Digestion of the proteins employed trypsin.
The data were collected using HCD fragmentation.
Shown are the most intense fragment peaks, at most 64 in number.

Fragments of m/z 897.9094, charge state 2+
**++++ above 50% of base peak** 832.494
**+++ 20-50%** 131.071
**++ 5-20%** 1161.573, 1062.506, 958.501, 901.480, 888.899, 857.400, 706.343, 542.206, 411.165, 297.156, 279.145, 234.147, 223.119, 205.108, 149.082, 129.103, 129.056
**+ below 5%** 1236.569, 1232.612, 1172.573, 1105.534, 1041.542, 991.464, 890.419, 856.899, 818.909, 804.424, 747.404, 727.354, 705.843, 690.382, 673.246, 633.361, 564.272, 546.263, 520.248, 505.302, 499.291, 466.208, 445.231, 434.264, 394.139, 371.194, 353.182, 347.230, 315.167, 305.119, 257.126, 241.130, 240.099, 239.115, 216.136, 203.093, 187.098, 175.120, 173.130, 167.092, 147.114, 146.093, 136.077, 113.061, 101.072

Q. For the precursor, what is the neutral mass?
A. That works out to 1793.804 Da: (m/z − 1.00728) × 2.

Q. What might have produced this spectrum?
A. QQGGGMMM(+15.99)GPGGGGAASLSK (confident)

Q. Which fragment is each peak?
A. 101.072 a1; 129.103 y1-H2O; 147.114 y1; 216.136 y2-H2O; 234.147 y2; 239.115 b2-H2O; 240.099 b2-NH3; 257.126 b2; 347.230 y3; 411.165 b5-NH3; 434.264 y4; 505.302 y5; 542.206 b6-NH3; 633.361 y7; 673.246 b7-NH3; 690.382 y8; 747.404 y9; 804.424 y10; 888.899 p-H2O(2+); 901.480 y11; 958.501 y12; 1041.542 y13-CH4SO; 1105.534 y13; 1172.573 y14-CH4SO; 1236.569 y14

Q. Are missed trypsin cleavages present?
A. No missed sites.

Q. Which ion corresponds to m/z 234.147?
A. The ion at m/z 234.147 is y2, corresponding to the last 2 residues (SK), charge 1+.